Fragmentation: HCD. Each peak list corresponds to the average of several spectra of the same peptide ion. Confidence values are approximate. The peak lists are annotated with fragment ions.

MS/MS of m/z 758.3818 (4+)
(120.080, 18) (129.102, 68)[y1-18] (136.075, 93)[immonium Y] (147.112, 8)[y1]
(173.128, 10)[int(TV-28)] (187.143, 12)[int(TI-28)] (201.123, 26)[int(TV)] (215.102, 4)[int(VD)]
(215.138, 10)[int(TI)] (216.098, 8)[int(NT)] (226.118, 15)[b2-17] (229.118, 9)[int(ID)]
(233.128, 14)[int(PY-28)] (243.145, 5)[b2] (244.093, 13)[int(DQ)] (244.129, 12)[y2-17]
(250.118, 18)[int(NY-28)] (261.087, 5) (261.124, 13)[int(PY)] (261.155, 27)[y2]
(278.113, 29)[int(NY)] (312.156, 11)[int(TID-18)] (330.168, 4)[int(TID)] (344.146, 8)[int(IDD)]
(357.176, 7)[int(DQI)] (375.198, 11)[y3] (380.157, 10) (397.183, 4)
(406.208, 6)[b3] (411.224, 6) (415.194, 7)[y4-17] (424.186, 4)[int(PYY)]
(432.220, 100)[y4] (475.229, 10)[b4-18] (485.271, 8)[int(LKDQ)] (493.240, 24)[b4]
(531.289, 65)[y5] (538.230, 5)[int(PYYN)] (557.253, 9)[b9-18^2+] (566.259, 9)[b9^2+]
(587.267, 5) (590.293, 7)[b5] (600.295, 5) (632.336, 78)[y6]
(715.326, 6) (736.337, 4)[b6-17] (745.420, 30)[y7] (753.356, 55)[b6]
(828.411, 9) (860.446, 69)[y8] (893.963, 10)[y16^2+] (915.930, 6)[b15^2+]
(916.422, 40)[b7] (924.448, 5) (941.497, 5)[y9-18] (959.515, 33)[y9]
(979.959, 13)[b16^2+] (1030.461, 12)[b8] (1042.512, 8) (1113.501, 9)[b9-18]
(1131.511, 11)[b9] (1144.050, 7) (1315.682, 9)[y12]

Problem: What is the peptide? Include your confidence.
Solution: KNYSPYYNTIDDLKDQIVDLTVGNNK
P(correct): 99%